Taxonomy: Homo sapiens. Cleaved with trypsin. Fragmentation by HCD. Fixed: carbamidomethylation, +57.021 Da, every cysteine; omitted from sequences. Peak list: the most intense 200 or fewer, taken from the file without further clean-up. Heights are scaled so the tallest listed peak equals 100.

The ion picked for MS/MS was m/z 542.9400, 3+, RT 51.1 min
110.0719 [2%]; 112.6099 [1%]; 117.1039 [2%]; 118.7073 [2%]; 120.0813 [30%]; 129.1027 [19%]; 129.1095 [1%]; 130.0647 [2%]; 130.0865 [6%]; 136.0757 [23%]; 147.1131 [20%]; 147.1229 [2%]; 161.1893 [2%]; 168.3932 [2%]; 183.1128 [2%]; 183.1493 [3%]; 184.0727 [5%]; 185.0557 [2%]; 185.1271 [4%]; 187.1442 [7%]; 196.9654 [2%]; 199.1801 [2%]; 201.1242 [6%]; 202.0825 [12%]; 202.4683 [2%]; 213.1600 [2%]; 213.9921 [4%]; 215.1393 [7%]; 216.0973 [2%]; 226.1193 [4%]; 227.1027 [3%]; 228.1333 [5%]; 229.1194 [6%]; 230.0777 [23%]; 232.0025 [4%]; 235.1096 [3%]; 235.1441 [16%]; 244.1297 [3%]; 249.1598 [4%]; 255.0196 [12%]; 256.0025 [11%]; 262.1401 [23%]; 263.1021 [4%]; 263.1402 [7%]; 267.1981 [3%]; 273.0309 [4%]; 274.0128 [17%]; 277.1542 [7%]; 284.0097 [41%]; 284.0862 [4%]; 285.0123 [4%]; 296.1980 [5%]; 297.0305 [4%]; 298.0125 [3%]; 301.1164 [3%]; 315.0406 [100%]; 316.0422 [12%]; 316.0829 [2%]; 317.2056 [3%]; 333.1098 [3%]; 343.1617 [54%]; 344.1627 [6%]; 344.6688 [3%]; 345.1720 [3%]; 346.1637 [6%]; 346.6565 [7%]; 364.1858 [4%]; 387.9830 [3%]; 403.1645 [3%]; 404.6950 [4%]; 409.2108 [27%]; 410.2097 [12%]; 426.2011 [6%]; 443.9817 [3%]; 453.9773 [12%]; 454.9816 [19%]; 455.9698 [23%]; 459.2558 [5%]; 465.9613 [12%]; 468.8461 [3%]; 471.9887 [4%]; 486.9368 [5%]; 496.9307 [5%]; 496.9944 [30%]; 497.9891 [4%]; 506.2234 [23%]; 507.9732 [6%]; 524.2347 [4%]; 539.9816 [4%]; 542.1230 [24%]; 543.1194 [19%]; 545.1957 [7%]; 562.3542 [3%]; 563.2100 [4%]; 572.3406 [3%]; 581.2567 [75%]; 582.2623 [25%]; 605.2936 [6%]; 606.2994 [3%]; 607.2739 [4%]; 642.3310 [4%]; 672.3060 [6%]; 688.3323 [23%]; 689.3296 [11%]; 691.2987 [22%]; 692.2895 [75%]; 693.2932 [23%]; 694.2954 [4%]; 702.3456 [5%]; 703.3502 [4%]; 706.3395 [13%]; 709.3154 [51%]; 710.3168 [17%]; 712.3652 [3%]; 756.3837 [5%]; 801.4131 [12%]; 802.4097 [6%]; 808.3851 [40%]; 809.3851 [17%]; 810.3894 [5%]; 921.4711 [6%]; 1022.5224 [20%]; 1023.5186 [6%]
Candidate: NDIYVTLVQGDFDK
Estimated confidence: 0.99
PTMs: none
Molecular formula: C73H111N17O25
Theoretical neutral mass: 1625.7937 Da
Bond coverage: 12 of 13
Protein match: Dedicator of cytokinesis protein 1 (DOCK1, Q14185)
Order not fixed by the main ion series: N1-D2
Marked peaks: y6-NH3 692.2895, y5 581.2567, b3 343.1617, y6 709.3154, y7 808.3851, immonium F 120.0813, y3 409.2108, y5 isotope 582.2623, immonium Y 136.0757, b2 230.0777, b4 506.2234, b6-H2O 688.3323, y6-NH3 isotope 693.2932, y2 262.1401, y6-H2O 691.2987, y1 147.1131, y9 1022.5224, y1-H2O 129.1027, y7 isotope 809.3851, y6 isotope 710.3168, int YV-CO 235.1441, b6 706.3395, a2 202.0825, b7-H2O 801.4131, b6-H2O isotope 689.3296, int YV 263.1402, int TL-CO 187.1442, int TL 215.1393, int IY 277.1542, y1-NH3 130.0865, b5 605.2936, y8 921.4711, int VT 201.1242, b7-H2O isotope 802.4097, b3 isotope 344.1627, y9 isotope 1023.5186, int DI 229.1194, int VQ 228.1333, y7 2nd isotope 810.3894, int DF 263.1021, int YVT 364.1858, y4 524.2347, y6-NH3 2nd isotope 694.2954, int IY-CO 249.1598, y7 2+ 404.6950, b5 isotope 606.2994, y2-H2O 244.1297, int QGD 301.1164, int DF-CO 235.1096, int VT-H2O 183.1128, int LV 213.1600